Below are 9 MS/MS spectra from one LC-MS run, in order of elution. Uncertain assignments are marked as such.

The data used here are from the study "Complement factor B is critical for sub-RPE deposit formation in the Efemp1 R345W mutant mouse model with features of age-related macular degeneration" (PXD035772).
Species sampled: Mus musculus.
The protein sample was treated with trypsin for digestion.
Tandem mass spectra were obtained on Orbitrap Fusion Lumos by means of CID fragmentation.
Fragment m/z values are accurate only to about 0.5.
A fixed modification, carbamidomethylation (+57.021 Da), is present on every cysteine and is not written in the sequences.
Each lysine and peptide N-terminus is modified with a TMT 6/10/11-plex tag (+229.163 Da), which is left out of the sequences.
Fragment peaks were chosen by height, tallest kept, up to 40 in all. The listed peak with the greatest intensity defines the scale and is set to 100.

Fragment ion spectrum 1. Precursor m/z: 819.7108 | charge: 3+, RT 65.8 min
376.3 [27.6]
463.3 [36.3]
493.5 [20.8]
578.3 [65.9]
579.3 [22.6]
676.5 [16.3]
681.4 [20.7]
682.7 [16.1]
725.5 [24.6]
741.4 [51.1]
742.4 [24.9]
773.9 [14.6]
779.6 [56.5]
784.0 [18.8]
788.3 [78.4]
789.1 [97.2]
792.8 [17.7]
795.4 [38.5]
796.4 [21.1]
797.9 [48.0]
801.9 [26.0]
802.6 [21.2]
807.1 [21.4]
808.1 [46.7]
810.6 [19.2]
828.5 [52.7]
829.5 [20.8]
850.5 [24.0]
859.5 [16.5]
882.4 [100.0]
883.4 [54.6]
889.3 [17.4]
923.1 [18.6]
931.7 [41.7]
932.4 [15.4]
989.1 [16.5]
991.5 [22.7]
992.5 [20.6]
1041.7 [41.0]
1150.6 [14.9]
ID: SNSYNSPGGGGGSDYSYDSK
How sure: very strong, 99%
Close rivals: n/a
Peak identities: 376.3 -> y1, 463.3 -> y2, 578.3 -> y3, 579.3 -> y3 isotope, 676.5 -> b13++, 681.4 -> b4, 682.7 -> y11++, 741.4 -> y4, 742.4 -> y4 isotope, 788.3 -> y14++, 795.4 -> b5, 796.4 -> b5 isotope, 828.5 -> y5, 829.5 -> y5 isotope, 882.4 -> b6, 883.4 -> b6 isotope, 889.3 -> y16++, 931.7 -> b17-H2O++, 989.1 -> b18-H2O++, 991.5 -> y6, 1041.7 -> b19++, 1150.6 -> b10

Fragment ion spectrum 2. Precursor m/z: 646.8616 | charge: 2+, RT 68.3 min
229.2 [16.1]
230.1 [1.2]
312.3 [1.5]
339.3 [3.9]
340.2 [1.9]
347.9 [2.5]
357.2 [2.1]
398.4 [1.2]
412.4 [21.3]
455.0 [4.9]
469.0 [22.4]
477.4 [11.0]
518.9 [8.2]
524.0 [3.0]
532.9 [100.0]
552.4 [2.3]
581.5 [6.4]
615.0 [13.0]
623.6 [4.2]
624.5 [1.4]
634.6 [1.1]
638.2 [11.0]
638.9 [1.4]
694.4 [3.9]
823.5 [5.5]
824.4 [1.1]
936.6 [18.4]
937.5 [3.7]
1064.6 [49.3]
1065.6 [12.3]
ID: GQHAAEIQPL
How sure: very strong, 99%
Close rivals: n/a
Peak identities: 229.2 -> y2, 339.3 -> y3-H2O, 347.9 -> b5++, 357.2 -> y3, 412.4 -> b6++, 469.0 -> b7++, 532.9 -> b8++, 552.4 -> b3, 623.6 -> b4, 624.5 -> b4 isotope, 638.2 -> p-H2O++, 694.4 -> b5, 823.5 -> b6, 824.4 -> b6 isotope, 936.6 -> b7, 937.5 -> b7 isotope, 1064.6 -> b8, 1065.6 -> b8 isotope

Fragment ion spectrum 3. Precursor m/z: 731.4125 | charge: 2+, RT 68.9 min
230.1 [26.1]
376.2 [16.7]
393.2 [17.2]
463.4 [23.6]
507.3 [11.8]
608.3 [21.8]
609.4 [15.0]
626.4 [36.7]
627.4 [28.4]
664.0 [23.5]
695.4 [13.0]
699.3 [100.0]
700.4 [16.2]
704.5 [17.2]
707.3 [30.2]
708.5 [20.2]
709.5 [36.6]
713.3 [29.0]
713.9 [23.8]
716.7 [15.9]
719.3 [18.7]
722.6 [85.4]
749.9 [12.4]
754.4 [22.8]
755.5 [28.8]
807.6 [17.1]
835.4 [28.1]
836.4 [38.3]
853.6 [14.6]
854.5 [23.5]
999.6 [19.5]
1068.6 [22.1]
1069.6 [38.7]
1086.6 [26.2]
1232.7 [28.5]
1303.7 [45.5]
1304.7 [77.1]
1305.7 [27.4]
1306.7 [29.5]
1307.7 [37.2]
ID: YNTVQYSK at M+1
How sure: strong, 90%
Close rivals: YNTVQ(deam)YSK (very weak, 5%)
Peak identities (best match): 376.2 -> y1, 393.2 -> b1, 463.4 -> y2, 507.3 -> b2, 608.3 -> b3, 626.4 -> y3, 707.3 -> b4, 754.4 -> y4, 835.4 -> b5, 836.4 -> y5-NH3, 853.6 -> y5, 1068.6 -> y7

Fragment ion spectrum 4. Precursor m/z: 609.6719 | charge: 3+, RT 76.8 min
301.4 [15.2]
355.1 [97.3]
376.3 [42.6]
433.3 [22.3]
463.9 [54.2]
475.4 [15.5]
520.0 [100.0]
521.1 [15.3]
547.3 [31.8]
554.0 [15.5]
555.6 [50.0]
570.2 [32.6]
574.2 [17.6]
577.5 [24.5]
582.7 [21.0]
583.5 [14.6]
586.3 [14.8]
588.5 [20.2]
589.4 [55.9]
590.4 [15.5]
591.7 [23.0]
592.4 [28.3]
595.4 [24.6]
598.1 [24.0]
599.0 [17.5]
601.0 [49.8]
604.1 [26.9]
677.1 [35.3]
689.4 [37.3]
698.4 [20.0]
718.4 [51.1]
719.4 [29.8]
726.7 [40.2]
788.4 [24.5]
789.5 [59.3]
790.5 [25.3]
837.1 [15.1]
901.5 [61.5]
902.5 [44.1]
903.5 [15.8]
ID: TQN(deam)DVLHAENVK
How sure: moderate, 70%
Close rivals: TQ(deam)NDVLHAENVK (very weak, 30%)
Peak identities (best match): 376.3 -> y1, 463.9 -> y6++, 475.4 -> y2, 520.0 -> b7++, 555.6 -> b8++, 570.2 -> y8++, 574.2 -> b3, 589.4 -> y3, 590.4 -> y3 isotope, 677.1 -> b10++, 689.4 -> b4, 718.4 -> y4, 719.4 -> y4 isotope, 726.7 -> b11++, 788.4 -> b5, 789.5 -> y5, 790.5 -> y5 isotope, 901.5 -> b6, 902.5 -> b6 isotope

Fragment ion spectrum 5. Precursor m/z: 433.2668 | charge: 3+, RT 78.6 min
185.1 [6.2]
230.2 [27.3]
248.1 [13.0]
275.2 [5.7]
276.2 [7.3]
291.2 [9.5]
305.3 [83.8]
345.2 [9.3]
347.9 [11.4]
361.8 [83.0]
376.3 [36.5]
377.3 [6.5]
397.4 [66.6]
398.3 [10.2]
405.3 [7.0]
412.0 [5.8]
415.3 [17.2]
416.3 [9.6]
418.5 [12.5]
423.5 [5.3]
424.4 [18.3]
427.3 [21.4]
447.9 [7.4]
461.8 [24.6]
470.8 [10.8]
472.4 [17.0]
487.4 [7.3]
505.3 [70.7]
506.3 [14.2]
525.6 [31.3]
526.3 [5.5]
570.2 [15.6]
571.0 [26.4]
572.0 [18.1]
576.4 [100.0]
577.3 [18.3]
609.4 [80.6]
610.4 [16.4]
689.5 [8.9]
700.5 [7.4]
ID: LEHLAEK
How sure: moderate, 80%
Close rivals: n/a
Peak identities: 276.2 -> y5+++, 305.3 -> b3++, 345.2 -> y4++, 361.8 -> b4++, 376.3 -> y1, 377.3 -> y1 isotope, 397.4 -> b5++, 427.3 -> p-H2O+++, 461.8 -> b6++, 472.4 -> b2, 487.4 -> y2-H2O, 505.3 -> y2, 506.3 -> y2 isotope, 576.4 -> y3, 577.3 -> y3 isotope, 609.4 -> b3, 610.4 -> b3 isotope, 689.5 -> y4

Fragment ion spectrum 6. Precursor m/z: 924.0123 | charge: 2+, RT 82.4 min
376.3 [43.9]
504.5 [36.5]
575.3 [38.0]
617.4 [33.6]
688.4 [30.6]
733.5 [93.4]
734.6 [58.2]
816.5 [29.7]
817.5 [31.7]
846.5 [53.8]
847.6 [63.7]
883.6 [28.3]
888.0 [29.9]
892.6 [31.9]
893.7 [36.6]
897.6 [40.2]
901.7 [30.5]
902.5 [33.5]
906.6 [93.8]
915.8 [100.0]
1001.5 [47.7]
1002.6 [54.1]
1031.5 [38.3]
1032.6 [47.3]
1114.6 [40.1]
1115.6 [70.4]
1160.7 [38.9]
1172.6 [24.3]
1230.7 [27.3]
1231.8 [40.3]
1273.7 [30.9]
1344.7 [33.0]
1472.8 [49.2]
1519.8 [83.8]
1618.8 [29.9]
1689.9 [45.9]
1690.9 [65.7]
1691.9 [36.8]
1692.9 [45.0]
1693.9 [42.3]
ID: VCQAQNALGTAQK
How sure: very strong, 99%
Close rivals: n/a
Peak identities: 376.3 -> y1, 504.5 -> y2, 575.3 -> y3, 617.4 -> b3, 688.4 -> b4, 733.5 -> y5, 734.6 -> y5 isotope, 816.5 -> b5, 846.5 -> y6, 1001.5 -> b7, 1031.5 -> y8, 1114.6 -> b8, 1230.7 -> y10

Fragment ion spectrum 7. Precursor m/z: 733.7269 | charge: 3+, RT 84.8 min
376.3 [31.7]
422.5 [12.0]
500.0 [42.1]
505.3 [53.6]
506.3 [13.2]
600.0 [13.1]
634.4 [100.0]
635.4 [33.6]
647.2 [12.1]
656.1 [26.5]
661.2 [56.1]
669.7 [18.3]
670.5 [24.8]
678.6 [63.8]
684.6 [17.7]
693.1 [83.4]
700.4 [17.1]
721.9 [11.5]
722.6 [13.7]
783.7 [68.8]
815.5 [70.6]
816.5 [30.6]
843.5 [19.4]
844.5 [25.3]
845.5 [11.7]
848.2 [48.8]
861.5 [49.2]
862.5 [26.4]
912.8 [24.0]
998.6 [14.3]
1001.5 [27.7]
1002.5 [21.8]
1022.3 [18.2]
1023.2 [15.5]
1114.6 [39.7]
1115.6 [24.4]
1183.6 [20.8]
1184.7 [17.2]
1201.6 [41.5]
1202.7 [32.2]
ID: LQTQN(deam)GELSHQVEEK
How sure: strong, 95%
Close rivals: n/a
Peak identities: 376.3 -> y1, 500.0 -> y6++, 505.3 -> y2, 506.3 -> y2 isotope, 600.0 -> y8++, 634.4 -> y3, 635.4 -> y3 isotope, 669.7 -> b10++, 693.1 -> y10++, 700.4 -> b4, 783.7 -> b12++, 815.5 -> b5, 816.5 -> b5 isotope, 843.5 -> y5-H2O, 844.5 -> y5-NH3 or a6, 848.2 -> b13++, 861.5 -> y5, 862.5 -> y5 isotope, 912.8 -> b14++, 998.6 -> y6, 1001.5 -> b7, 1002.5 -> b7 isotope, 1114.6 -> b8, 1115.6 -> b8 isotope, 1183.6 -> b9-H2O, 1184.7 -> b9-H2O isotope, 1201.6 -> b9, 1202.7 -> b9 isotope

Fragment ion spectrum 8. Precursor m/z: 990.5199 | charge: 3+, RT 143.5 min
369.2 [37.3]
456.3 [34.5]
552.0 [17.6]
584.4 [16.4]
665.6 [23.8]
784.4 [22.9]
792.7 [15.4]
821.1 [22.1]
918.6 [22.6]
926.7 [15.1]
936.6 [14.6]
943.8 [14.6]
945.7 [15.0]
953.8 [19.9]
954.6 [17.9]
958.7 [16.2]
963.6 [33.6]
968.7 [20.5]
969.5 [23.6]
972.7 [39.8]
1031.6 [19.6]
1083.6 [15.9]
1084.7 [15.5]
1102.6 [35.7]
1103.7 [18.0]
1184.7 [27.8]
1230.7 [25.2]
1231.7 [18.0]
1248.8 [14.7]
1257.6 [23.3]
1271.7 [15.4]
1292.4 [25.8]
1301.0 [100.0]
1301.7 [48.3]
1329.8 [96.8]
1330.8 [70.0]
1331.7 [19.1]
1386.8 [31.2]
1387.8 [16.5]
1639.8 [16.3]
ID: VASSSQELAQVGPAAM(ox)LNGQSLQSPPR at M+1
How sure: weak, 55%
Close rivals: VASSSQELAQVGP(ox)AAMLNGQSLQSPPR at M+1 (very weak, 25%); VASSSQELAQVGPAAM(ox)LN(deam)GQSLQSPPR (very weak, 10%)
Peak identities (best match): 369.2 -> y3, 456.3 -> y4, 552.0 -> b9++, 584.4 -> y5, 665.6 -> b11++, 784.4 -> y7, 918.6 -> b7, 943.8 -> b17++, 969.5 -> y9, 1031.6 -> b8, 1083.6 -> y10, 1102.6 -> b9, 1103.7 -> b9 isotope, 1230.7 -> b10, 1231.7 -> b10 isotope, 1257.6 -> b23++, 1301.0 -> b24++, 1301.7 -> a11, 1329.8 -> b11, 1330.8 -> b11 isotope, 1386.8 -> b12, 1387.8 -> b12 isotope, 1639.8 -> y16

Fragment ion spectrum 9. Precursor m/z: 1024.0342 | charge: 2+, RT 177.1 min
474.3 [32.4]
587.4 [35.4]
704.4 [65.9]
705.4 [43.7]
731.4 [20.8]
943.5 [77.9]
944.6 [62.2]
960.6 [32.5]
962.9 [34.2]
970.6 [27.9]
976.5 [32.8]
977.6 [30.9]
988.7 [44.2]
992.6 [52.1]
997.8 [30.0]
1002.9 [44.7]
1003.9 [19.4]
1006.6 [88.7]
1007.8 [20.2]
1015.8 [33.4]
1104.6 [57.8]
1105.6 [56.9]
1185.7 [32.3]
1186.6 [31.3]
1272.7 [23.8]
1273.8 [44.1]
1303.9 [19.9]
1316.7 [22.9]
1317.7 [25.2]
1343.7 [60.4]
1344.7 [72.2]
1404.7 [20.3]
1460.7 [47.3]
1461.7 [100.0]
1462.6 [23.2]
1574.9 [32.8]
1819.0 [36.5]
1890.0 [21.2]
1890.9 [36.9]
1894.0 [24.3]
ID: PFLGSMNQPAAPFSPTR
How sure: very strong, 99%
Close rivals: n/a
Peak identities: 474.3 -> b2, 587.4 -> b3, 704.4 -> y6, 731.4 -> b5, 943.5 -> y9, 976.5 -> b7, 1104.6 -> b8, 1185.7 -> y11, 1272.7 -> b10, 1316.7 -> y12, 1343.7 -> b11, 1460.7 -> y14